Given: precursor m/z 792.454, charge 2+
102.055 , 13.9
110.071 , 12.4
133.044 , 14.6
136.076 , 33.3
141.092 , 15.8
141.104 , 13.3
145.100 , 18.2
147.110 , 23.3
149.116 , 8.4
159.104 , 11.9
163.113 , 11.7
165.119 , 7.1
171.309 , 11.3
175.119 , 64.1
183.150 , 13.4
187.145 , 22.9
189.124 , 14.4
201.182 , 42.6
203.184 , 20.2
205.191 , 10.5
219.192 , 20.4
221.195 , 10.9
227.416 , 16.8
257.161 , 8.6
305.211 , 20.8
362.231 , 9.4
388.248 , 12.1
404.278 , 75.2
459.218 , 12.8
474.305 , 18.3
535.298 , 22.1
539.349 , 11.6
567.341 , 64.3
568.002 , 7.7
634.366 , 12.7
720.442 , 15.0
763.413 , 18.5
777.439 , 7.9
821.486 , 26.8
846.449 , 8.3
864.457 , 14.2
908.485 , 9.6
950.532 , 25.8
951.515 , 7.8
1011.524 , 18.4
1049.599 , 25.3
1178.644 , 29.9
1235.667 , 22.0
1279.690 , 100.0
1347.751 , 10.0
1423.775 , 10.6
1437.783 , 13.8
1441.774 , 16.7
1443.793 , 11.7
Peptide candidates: {"(itraq8)-TEVETFVSLVR": 0.90}
Modified residues: an iTRAQ 8-plex tag on the N-terminus; Formula: C64[13C]7H118N17[15N]O22; Intensity explained: 31%; Cleavages seen: 8 of 10; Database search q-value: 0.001; Precursor neutral mass: 1582.893 Da; Residues whose order the peaks leave open: S8-V10
Matched peaks:
| m/z | ion |
|---|---|
| 175.119 | y1 |
| 474.305 | y4 |
| 720.442 | y6 |
| 821.486 | y7 |
| 950.532 | y8 |
| 1049.599 | y9 |
| 1178.644 | y10 |
| 535.298 | b2 |
| 634.366 | b3 |
| 763.413 | b4 |
| 864.457 | b5 |
| 1011.524 | b6 |
| 257.161 | y2-NH3 |
| 846.449 | b5-H2O |
| 102.055 | E immonium |
| 305.211 | intact tag |

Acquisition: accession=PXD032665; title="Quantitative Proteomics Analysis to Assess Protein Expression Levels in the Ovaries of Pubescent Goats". The analysed material came from Capra hircus. The proteins were cleaved with trypsin. Spectrometer: Q Exactive HF.